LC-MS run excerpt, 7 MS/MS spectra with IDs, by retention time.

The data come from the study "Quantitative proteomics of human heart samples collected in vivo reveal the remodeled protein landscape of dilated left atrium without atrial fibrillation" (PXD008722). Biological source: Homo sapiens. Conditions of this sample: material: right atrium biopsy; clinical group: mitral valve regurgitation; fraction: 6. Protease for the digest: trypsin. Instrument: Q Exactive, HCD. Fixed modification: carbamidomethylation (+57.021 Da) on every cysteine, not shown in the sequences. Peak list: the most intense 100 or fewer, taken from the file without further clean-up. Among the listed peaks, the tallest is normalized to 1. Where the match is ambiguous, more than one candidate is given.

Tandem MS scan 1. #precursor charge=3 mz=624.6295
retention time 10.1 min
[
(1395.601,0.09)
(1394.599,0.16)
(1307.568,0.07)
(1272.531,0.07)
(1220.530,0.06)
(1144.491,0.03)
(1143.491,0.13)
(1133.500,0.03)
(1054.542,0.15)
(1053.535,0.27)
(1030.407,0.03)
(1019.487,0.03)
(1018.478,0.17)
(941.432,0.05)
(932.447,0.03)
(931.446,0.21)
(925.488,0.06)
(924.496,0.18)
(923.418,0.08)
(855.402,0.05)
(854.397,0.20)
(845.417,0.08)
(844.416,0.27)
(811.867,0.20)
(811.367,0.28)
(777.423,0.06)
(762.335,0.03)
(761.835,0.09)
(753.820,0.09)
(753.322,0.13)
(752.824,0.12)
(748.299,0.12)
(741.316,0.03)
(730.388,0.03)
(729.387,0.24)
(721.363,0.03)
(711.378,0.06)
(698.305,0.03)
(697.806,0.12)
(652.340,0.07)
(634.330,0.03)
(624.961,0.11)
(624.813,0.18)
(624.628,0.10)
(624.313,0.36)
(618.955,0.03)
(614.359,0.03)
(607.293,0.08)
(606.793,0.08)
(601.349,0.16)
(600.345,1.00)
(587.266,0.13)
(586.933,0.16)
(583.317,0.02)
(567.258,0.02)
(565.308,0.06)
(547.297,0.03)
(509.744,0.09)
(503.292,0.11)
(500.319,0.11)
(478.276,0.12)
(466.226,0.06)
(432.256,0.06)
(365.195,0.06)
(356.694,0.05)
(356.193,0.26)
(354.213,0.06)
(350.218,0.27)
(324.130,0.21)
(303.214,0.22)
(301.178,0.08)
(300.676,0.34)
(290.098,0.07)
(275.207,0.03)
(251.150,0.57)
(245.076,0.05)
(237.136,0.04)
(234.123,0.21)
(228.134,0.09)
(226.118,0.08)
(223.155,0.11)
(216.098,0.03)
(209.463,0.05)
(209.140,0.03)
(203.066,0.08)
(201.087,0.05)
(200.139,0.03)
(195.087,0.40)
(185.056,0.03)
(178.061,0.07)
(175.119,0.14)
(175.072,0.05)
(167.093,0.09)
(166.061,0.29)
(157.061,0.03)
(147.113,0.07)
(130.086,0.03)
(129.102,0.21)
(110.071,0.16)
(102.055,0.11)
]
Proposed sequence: IHVQSSSDSSDEPAEKR
Est. probability: 99%
Lower-ranked matches: none found
Matched intensity: 71%; Observed mass: 1870.867 Da
What each peak is: 175.119 y1 +R, 303.214 y2 +K, 432.256 y3 +E, 503.292 y4 +A, 600.345 y5 +P, 300.676 y5(2+), 729.387 y6 +E, 365.195 y6(2+), 844.416 y7 +D, 931.446 y8 +S, 466.226 y8(2+), 1018.478 y9 +S, 509.744 y9(2+), 1133.500 y10 +D, 567.258 y10(2+), 1220.530 y11 +S, 1307.568 y12 +S, 1394.599 y13 +S, 697.806 y13(2+), 761.835 y14(2+) +Q, 811.367 y15(2+) +V, 586.933 y16(3+) +H, 251.150 b2 +IH, 350.218 b3 +V, 478.276 b4 +Q, 565.308 b5 +S, 652.340 b6 +S, 854.397 b8 +SD, 941.432 b9 +S, 1143.491 b11 +SD, 1272.531 b12 +E, 583.317 y5-NH3, 711.378 y6-H2O, 356.193 y6-H2O(2+), 752.824 y14-H2O(2+), 753.322 y14-NH3(2+), 547.297 b5-H2O, 634.330 b6-H2O, 721.363 b7-H2O, 923.418 b9-H2O, 223.155 a2, 618.955 precursor-NH3(3+), 624.628 precursor(3+), 157.061 int(SS-H2O), 175.072 int(SS), 185.056 int(SD-H2O), 200.139 int(VQ-CO), 201.087 int(AE), 203.066 int(SD), 209.140 int(HV-CO), 216.098 int(QS), 228.134 int(VQ), 237.136 int(HV), 245.076 int(DE), 290.098 int(SSD), 102.055 imm E, 110.071 imm H, 301.178 y5(2+) M+1, 356.694 y6-H2O(2+) M+1, 587.266 y16(3+) M+1, 601.349 y5 M+1, 624.961 precursor(3+) M+1, 698.305 y13(2+) M+1, 730.388 y6 M+1, 753.820 y14-NH3(2+) M+1, 762.335 y14(2+) M+1, 811.867 y15(2+) M+1, 845.417 y7 M+1, 855.402 b8 M+1, 932.447 y8 M+1, 1019.487 y9 M+1, 1144.491 b11 M+1, 1395.601 y13 M+1

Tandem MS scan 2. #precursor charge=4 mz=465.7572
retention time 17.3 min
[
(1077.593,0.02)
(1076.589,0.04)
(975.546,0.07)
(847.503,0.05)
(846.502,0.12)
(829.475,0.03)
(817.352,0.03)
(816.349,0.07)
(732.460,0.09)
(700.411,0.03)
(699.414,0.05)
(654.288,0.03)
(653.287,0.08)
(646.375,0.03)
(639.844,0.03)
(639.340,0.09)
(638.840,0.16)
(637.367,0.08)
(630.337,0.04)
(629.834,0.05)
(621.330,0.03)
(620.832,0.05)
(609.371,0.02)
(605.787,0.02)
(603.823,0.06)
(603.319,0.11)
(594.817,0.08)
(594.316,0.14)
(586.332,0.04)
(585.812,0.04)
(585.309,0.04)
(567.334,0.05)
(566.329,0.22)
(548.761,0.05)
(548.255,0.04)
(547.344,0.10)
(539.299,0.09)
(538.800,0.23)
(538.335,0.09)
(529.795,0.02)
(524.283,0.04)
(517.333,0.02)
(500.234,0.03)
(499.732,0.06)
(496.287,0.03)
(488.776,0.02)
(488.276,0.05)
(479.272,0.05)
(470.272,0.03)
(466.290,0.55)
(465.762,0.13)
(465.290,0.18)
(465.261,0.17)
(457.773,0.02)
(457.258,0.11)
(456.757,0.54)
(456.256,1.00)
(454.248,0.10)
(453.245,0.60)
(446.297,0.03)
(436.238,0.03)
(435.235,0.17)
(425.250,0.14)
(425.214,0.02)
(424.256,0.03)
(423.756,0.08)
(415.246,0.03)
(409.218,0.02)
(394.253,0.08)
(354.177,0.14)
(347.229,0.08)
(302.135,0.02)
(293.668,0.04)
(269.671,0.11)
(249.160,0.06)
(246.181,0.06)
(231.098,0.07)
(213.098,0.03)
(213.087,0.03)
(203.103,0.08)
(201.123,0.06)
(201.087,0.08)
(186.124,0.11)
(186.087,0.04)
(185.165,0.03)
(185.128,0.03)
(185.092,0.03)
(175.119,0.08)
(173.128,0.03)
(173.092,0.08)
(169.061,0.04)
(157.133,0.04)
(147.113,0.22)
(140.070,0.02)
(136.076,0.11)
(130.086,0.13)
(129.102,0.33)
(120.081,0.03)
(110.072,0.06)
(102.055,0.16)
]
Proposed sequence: EGGKVIAETENGKTVTVK
Est. probability: 99%
Lower-ranked matches: none found
Matched intensity: 50%; Observed mass: 1859.000 Da
What each peak is: 147.113 y1 +K, 246.181 y2 +V, 347.229 y3 +T, 446.297 y4 +V, 547.344 y5 +T, 732.460 y7 +GK, 846.502 y8 +N, 423.756 y8(2+), 975.546 y9 +E, 488.276 y9(2+), 1076.589 y10 +T, 538.800 y10(2+), 603.319 y11(2+) +E, 638.840 y12(2+) +A, 129.102 y1-H2O, 130.086 y1-NH3, 829.475 y8-NH3, 415.246 y8-NH3(2+), 479.272 y9-H2O(2+), 529.795 y10-H2O(2+), 594.316 y11-H2O(2+), 629.834 y12-H2O(2+), 169.061 b2-H2O, 354.177 b4-H2O, 453.245 b5-H2O, 566.329 b6-H2O, 637.367 b7-H2O, 102.055 a1, 157.133 int(IA-CO), 173.092 int(AE-CO), 173.128 int(TV-CO), 185.128 int(IA), 186.124 int(GK), 201.087 int(AE), 201.123 int(TV), 203.103 int(ET-CO), 213.087 int(ET-H2O), 231.098 int(ET), 302.135 int(AET), 424.256 y8(2+) M+1, 454.248 b5-H2O M+1, 488.776 y9(2+) M+1, 539.299 y10(2+) M+1, 567.334 b6-H2O M+1, 594.817 y11-H2O(2+) M+1, 603.823 y11(2+) M+1, 630.337 y12-H2O(2+) M+1, 639.340 y12(2+) M+1, 639.844 y12(2+) M+2, 847.503 y8 M+1, 1077.593 y10 M+1

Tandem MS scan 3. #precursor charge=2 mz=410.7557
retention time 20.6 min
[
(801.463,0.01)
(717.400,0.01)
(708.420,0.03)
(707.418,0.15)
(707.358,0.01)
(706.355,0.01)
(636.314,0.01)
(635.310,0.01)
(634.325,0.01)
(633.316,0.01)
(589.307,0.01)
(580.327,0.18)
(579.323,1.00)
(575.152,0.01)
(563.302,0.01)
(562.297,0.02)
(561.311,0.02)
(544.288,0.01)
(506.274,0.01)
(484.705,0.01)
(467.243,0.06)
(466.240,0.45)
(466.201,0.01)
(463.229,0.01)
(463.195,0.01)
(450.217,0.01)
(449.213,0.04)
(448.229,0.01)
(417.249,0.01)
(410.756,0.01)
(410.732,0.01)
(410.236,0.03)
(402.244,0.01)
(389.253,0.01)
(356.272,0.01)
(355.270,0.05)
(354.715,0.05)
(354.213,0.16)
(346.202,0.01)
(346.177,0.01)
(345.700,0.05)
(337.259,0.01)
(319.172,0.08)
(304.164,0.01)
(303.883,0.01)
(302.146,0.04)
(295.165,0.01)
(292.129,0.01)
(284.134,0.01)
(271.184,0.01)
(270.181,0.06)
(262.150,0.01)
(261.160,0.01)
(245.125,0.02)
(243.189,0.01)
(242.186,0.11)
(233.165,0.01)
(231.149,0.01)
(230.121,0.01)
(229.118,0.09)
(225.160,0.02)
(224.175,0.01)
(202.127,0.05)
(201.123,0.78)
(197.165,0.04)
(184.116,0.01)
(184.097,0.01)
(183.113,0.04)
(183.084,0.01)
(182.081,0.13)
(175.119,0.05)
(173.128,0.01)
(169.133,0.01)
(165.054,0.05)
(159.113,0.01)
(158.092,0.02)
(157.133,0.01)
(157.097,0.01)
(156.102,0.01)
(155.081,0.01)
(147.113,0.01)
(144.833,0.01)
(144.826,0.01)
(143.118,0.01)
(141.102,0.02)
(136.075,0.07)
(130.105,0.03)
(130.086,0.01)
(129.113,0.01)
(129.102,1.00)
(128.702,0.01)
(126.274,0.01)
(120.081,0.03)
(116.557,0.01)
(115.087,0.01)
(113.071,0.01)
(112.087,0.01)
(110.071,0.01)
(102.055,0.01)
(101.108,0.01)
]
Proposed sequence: IKIFGSR
Est. probability: 99%
Lower-ranked matches: none found
Matched intensity: 50%; Observed mass: 819.497 Da
What each peak is: 175.119 y1 +R, 262.150 y2 +S, 319.172 y3 +G, 466.240 y4 +F, 579.323 y5 +I, 707.418 y6 +K, 354.213 y6(2+), 242.186 b2 +IK, 355.270 b3 +I, 158.092 y1-NH3, 245.125 y2-NH3, 302.146 y3-NH3, 448.229 y4-H2O, 449.213 y4-NH3, 561.311 y5-H2O, 562.297 y5-NH3, 345.700 y6-NH3(2+), 224.175 b2-H2O, 225.160 b2-NH3, 337.259 b3-H2O, 402.244 precursor-NH3(2+), 410.756 precursor(2+), 233.165 int(IF-CO), 261.160 int(IF), 292.129 int(FGS), 389.253 int(KIF), 101.108 imm K, 112.087 imm R-NH3, 120.081 imm F, 129.113 imm R, 243.189 b2 M+1, 346.202 y6-NH3(2+) M+1, 354.715 y6(2+) M+1, 356.272 b3 M+1, 450.217 y4-NH3 M+1, 467.243 y4 M+1, 563.302 y5-NH3 M+1, 580.327 y5 M+1, 708.420 y6 M+1

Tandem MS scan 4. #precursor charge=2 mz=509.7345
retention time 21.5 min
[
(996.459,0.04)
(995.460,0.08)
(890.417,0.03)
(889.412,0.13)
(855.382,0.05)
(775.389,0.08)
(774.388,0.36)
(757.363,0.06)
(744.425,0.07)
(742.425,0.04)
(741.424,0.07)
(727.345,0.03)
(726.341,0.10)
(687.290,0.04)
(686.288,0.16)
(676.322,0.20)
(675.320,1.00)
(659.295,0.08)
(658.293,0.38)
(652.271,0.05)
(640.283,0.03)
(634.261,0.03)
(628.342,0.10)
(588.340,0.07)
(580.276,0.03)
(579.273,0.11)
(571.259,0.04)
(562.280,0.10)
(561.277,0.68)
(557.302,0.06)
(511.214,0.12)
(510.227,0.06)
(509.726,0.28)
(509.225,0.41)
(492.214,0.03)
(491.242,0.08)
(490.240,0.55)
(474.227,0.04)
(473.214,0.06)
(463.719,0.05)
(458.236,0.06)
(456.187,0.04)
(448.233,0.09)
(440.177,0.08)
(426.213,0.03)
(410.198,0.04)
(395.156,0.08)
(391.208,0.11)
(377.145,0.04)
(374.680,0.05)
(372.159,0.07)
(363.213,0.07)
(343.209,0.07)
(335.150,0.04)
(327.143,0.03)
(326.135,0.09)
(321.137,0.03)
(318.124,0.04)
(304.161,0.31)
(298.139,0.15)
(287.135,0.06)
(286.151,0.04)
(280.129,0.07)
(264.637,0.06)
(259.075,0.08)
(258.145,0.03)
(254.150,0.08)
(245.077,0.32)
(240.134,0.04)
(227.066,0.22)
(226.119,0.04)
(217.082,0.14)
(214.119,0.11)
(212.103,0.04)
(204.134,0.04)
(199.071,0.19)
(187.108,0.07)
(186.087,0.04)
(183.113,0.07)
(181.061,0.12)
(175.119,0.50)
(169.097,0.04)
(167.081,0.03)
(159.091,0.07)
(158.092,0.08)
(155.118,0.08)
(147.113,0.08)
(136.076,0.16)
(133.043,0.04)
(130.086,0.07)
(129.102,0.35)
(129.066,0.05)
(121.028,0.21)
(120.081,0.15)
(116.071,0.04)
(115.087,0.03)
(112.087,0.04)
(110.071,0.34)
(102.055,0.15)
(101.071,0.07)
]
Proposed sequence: EDVNAWER
Est. probability: 99%
Lower-ranked matches: none found
Matched intensity: 51%; Observed mass: 1017.454 Da
What each peak is: 175.119 y1 +R, 304.161 y2 +E, 490.240 y3 +W, 561.277 y4 +A, 675.320 y5 +N, 774.388 y6 +V, 889.412 y7 +D, 245.077 b2 +ED, 158.092 y1-NH3, 286.151 y2-H2O, 287.135 y2-NH3, 473.214 y3-NH3, 658.293 y5-NH3, 757.363 y6-NH3, 227.066 b2-H2O, 326.135 b3-H2O, 440.177 b4-H2O, 102.055 a1, 217.082 a2, 186.087 int(NA), 214.119 int(VN), 112.087 imm R-NH3, 159.091 imm W, 491.242 y3 M+1, 562.280 y4 M+1, 659.295 y5-NH3 M+1, 676.322 y5 M+1, 775.389 y6 M+1, 890.417 y7 M+1

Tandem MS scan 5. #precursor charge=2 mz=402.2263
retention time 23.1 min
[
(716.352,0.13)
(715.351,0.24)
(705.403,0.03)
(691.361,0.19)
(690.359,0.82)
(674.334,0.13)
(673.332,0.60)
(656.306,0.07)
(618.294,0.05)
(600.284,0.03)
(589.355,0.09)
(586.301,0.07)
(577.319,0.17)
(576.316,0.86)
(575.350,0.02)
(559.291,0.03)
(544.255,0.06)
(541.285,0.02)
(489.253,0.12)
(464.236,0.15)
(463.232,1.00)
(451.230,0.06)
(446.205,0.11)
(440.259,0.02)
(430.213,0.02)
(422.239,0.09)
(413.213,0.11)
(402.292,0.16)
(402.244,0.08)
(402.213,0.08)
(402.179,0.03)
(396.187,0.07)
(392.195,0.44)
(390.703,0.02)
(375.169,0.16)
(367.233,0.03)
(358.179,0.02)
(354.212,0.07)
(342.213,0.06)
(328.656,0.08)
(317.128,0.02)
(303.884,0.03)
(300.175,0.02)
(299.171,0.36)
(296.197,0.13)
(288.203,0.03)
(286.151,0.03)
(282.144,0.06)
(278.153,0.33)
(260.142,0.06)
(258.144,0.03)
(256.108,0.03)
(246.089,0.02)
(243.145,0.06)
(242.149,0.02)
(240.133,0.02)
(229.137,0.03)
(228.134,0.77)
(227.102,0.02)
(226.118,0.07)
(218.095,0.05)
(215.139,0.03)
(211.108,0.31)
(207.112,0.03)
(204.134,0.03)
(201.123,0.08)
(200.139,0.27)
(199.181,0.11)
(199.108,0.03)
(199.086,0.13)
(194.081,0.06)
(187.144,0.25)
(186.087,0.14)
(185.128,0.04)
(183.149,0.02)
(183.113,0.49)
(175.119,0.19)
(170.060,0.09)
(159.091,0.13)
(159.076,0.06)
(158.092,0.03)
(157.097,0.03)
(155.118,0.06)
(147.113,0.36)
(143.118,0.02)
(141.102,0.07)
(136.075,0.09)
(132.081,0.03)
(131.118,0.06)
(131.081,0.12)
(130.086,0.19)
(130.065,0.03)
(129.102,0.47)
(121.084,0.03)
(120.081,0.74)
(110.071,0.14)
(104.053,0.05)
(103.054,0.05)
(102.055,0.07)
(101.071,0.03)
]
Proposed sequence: LNIANMK
Est. probability: 99%
Lower-ranked matches: none found
Matched intensity: 59%; Observed mass: 802.438 Da
What each peak is: 147.113 y1 +K, 278.153 y2 +M, 392.195 y3 +N, 463.232 y4 +A, 576.316 y5 +I, 690.359 y6 +N, 228.134 b2 +LN, 129.102 y1-H2O, 130.086 y1-NH3, 260.142 y2-H2O, 375.169 y3-NH3, 446.205 y4-NH3, 559.291 y5-NH3, 673.332 y6-NH3, 211.108 b2-NH3, 200.139 a2, 158.092 int(AN-CO), 185.128 int(IA), 186.087 int(AN), 218.095 int(NM-CO), 246.089 int(NM), 299.171 int(NIA), 317.128 int(ANM), 413.213 int(NIAN), 430.213 int(IANM), 104.053 imm M, 229.137 b2 M+1, 300.175 int(NIA) M+1, 464.236 y4 M+1, 577.319 y5 M+1, 674.334 y6-NH3 M+1, 691.361 y6 M+1

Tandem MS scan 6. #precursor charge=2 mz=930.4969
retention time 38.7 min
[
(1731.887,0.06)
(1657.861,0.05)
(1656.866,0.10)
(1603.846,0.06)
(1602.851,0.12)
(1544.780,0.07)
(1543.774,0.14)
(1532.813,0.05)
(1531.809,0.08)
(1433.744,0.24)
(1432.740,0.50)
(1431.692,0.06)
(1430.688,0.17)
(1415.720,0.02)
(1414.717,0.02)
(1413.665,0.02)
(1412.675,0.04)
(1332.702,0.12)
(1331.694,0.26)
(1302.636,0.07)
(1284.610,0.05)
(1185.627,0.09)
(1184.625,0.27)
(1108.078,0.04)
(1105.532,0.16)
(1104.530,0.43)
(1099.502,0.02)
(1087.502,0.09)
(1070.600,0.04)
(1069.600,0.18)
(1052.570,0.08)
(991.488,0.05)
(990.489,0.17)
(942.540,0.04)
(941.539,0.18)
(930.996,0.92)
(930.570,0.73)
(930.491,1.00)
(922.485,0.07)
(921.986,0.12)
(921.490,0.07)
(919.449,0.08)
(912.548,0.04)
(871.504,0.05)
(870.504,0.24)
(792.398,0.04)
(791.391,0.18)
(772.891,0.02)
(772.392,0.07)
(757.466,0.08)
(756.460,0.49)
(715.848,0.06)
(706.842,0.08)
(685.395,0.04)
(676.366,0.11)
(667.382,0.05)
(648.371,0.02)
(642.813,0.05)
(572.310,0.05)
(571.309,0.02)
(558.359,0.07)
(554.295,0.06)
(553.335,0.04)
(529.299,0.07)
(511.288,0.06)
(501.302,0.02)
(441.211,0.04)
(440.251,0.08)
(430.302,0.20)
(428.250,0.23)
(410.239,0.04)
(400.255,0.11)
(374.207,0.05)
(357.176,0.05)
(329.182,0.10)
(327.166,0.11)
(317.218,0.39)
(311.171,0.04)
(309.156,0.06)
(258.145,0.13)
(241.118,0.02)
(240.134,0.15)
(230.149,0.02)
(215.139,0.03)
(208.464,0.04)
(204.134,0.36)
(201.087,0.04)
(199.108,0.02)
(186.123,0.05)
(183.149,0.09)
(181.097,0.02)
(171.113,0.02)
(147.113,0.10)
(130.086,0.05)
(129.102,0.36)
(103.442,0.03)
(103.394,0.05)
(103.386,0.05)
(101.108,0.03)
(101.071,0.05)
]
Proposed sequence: KEAVTFDQANPTQILGK
Est. probability: 99%
Lower-ranked matches: none found
Matched intensity: 88%; Observed mass: 1858.979 Da
What each peak is: 147.113 y1 +K, 204.134 y2 +G, 317.218 y3 +L, 430.302 y4 +I, 558.359 y5 +Q, 756.460 y7 +PT, 870.504 y8 +N, 941.539 y9 +A, 1069.600 y10 +Q, 1184.625 y11 +D, 1331.694 y12 +F, 1432.740 y13 +T, 1531.809 y14 +V, 1602.851 y15 +A, 1731.887 y16 +E, 258.145 b2 +KE, 329.182 b3 +A, 428.250 b4 +V, 529.299 b5 +T, 676.366 b6 +F, 791.391 b7 +D, 919.449 b8 +Q, 990.489 b9 +A, 1104.530 b10 +N, 1302.636 b12 +PT, 1430.688 b13 +Q, 715.848 b13(2+), 1543.774 b14 +I, 772.392 b14(2+), 1656.866 b15 +L, 129.102 y1-H2O, 130.086 y1-NH3, 186.123 y2-H2O, 1052.570 y10-NH3, 240.134 b2-H2O, 241.118 b2-NH3, 311.171 b3-H2O, 410.239 b4-H2O, 511.288 b5-H2O, 1087.502 b10-NH3, 1284.610 b12-H2O, 642.813 b12-H2O(2+), 1412.675 b13-H2O, 706.842 b13-H2O(2+), 101.108 a1, 230.149 a2, 400.255 a4, 501.302 a5, 648.371 a6, 921.490 precursor-H2O(2+), 921.986 precursor-NH3(2+), 930.491 precursor(2+), 171.113 int(AV), 181.097 int(PT-H2O), 199.108 int(PT), 201.087 int(EA), 309.156 int(PTQ-H2O), 327.166 int(PTQ), 440.251 int(PTQI), 441.211 int(NPTQ), 553.335 int(PTQIL), 101.071 imm Q, 757.466 y7 M+1, 772.891 b14(2+) M+1, 792.398 b7 M+1, 871.504 y8 M+1, 922.485 precursor-NH3(2+) M+1, 930.996 precursor(2+) M+1, 942.540 y9 M+1, 991.488 b9 M+1, 1070.600 y10 M+1, 1105.532 b10 M+1, 1185.627 y11 M+1, 1332.702 y12 M+1, 1431.692 b13 M+1, 1433.744 y13 M+1, 1532.813 y14 M+1, 1544.780 b14 M+1, 1603.846 y15 M+1, 1657.861 b15 M+1

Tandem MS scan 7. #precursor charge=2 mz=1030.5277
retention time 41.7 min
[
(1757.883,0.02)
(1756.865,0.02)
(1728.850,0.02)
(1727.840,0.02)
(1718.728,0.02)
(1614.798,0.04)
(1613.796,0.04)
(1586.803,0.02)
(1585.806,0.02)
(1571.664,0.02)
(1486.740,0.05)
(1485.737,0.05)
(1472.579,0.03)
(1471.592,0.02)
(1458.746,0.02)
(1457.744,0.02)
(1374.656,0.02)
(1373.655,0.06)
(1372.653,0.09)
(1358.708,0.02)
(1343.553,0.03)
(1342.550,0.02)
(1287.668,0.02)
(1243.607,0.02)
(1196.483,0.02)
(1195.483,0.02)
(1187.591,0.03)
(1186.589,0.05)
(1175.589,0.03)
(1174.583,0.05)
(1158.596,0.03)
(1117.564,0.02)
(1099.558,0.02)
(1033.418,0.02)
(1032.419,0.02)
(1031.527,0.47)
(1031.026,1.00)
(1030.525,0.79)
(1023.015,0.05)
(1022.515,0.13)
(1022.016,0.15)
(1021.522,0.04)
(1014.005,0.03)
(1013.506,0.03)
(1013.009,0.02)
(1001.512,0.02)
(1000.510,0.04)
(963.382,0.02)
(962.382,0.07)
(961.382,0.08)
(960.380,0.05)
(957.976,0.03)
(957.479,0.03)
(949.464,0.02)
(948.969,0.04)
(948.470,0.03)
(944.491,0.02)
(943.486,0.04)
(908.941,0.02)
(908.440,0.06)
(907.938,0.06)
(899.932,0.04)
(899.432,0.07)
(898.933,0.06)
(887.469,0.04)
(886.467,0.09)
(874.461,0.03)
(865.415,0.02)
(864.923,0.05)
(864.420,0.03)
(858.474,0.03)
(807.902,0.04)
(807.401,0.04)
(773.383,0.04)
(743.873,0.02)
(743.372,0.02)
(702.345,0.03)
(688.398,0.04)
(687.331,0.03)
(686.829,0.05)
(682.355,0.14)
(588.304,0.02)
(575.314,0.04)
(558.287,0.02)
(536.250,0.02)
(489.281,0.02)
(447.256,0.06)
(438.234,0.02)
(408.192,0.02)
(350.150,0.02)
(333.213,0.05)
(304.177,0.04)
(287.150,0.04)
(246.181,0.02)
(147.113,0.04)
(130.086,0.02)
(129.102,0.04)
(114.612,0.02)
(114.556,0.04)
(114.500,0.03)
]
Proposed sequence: FRHFNALGGWGELQNSVK
Est. probability: 99%
Lower-ranked matches: none found
Matched intensity: 85%; Observed mass: 2059.041 Da
What each peak is: 147.113 y1 +K, 246.181 y2 +V, 333.213 y3 +S, 447.256 y4 +N, 575.314 y5 +Q, 688.398 y6 +L, 874.461 y8 +GE, 1117.564 y10 +GW, 1174.583 y11 +G, 1287.668 y12 +L, 1358.708 y13 +A, 1756.865 y16 +HFN, 304.177 b2 +FR, 588.304 b4 +HF, 702.345 b5 +N, 773.383 b6 +A, 886.467 b7 +L, 943.486 b8 +G, 1000.510 b9 +G, 1186.589 b10 +W, 1243.607 b11 +G, 1372.653 b12 +E, 686.829 b12(2+), 1485.737 b13 +L, 743.372 b13(2+), 1613.796 b14 +Q, 807.401 b14(2+), 1727.840 b15 +N, 864.420 b15(2+), 907.938 b16(2+) +S, 957.479 b17(2+) +V, 129.102 y1-H2O, 130.086 y1-NH3, 558.287 y5-NH3, 1099.558 y10-H2O, 287.150 b2-NH3, 898.933 b16-H2O(2+), 899.432 b16-NH3(2+), 948.470 b17-H2O(2+), 858.474 a7, 1158.596 a10, 1457.744 a13, 1585.806 a14, 1021.522 precursor-H2O(2+), 1022.016 precursor-NH3(2+), 1030.525 precursor(2+), 687.331 b12(2+) M+1, 743.873 b13(2+) M+1, 807.902 b14(2+) M+1, 864.923 b15(2+) M+1, 887.469 b7 M+1, 899.932 b16-NH3(2+) M+1, 908.440 b16(2+) M+1, 908.941 b16(2+) M+2, 944.491 b8 M+1, 948.969 b17-H2O(2+) M+1, 949.464 b17-H2O(2+) M+2, 957.976 b17(2+) M+1, 1001.512 b9 M+1, 1022.515 precursor-NH3(2+) M+1, 1023.015 precursor-NH3(2+) M+2, 1031.026 precursor(2+) M+1, 1031.527 precursor(2+) M+2, 1175.589 y11 M+1, 1187.591 b10 M+1, 1373.655 b12 M+1, 1374.656 b12 M+2, 1458.746 a13 M+1, 1486.740 b13 M+1, 1586.803 a14 M+1, 1614.798 b14 M+1, 1728.850 b15 M+1, 1757.883 y16 M+1